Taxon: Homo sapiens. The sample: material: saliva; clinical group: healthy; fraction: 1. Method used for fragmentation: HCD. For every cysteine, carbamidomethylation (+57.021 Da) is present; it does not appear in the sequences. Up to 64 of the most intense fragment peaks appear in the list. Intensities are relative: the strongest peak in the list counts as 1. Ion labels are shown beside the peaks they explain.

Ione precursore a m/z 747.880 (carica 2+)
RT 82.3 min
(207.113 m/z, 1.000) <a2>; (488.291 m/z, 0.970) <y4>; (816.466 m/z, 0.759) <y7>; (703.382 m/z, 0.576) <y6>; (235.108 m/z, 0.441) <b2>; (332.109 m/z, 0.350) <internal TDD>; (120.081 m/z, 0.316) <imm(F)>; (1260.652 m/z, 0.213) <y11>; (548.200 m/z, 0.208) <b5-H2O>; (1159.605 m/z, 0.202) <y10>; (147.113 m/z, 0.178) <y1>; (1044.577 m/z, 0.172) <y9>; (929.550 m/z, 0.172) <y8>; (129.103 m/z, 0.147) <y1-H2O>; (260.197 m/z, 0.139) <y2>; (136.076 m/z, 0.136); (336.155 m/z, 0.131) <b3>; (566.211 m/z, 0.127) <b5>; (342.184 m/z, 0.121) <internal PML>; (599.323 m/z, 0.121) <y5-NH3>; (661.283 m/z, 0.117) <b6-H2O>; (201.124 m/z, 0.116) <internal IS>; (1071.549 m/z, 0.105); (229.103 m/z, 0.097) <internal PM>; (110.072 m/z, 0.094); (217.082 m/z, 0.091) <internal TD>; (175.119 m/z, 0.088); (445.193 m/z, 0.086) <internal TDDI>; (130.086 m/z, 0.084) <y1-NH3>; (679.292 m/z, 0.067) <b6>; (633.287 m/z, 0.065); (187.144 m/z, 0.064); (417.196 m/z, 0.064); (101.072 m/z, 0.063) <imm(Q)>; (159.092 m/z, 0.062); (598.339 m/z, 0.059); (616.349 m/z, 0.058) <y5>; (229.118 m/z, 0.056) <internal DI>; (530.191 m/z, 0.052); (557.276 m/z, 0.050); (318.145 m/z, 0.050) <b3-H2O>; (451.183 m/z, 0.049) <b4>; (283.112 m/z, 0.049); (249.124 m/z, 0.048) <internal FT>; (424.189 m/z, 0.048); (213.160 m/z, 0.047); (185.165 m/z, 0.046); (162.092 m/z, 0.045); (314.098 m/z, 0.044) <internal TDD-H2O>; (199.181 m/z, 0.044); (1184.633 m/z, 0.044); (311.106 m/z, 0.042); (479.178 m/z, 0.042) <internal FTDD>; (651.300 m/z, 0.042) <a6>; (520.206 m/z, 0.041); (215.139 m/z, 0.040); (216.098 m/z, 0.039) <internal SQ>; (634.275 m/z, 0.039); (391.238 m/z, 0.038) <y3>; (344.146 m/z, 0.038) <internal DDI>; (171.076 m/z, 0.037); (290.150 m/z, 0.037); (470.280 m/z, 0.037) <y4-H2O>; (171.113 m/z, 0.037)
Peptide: SFTDDIISQPMLK
Confidence: firm
Modified residues: none
Elemental formula: C66H107N15O22S
Bond coverage: 11 of 12
Source protein: Mitochondrial import receptor subunit TOM70 (TOMM70, O94826)
Protein's organism: Homo sapiens
Measured neutral mass: 1493.745 Da